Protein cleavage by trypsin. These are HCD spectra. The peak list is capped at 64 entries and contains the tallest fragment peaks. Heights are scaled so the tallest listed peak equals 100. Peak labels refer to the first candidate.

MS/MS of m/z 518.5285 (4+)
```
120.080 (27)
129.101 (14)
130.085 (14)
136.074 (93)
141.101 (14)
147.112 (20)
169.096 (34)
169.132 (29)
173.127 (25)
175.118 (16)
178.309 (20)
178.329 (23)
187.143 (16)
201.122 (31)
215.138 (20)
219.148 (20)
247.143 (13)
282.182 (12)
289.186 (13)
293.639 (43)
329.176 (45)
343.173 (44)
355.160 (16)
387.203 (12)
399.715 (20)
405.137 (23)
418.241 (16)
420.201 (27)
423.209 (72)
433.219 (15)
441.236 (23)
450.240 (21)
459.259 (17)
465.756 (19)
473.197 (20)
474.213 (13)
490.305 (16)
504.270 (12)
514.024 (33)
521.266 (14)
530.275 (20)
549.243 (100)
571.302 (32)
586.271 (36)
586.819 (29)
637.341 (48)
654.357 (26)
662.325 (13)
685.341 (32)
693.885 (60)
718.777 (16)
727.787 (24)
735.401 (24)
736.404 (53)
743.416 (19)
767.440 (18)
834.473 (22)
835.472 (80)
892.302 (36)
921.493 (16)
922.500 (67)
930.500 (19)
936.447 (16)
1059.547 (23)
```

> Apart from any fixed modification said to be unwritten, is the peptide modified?
No modifications to list.

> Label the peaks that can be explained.
y1 +K = 147.112; y3 +AA = 289.186; y6 +DHI = 654.357; y7 +L = 767.440; y8 +Y = 930.500; y8²⁺ = 465.756; y9 +E = 1059.547; y9²⁺ = 530.275; y10²⁺ +L = 586.819; y11²⁺ +T = 637.341; y12²⁺ +L = 693.885; y13²⁺ +V = 743.416; b3 +REH = 423.209; b4 +Y = 586.271; b4²⁺ = 293.639; b5 +V = 685.341; b5²⁺ = 343.173; b6²⁺ +L = 399.715; b7²⁺ +T = 450.240; b9²⁺ +LE = 571.302; y1-H2O = 129.101; y1-NH3 = 130.085; y2-NH3 = 201.122; y9-H2O²⁺ = 521.266; b7-H2O²⁺ = 441.236; precursor-H2O⁴⁺ = 514.024; internal LT-CO = 187.143; internal LT = 215.138; imm Y = 136.074

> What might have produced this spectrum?
- REHYVLTLEYLDHIAAK (confidence 0.99)

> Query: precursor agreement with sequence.
Computed m/z 518.5297, giving -2.4 ppm error.

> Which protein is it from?
isocitrate dehydrogenase (NADP(+)) (FGENESH: predicted gene_15.66, A0A0K3CMN9, Rhodotorula toruloides), residues 494 to 510; the same sequence is also encoded elsewhere (other genes: 2).

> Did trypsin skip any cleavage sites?
The peptide has 1, after R1.

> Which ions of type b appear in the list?
b3, b4, b5, b6, b7 and b9.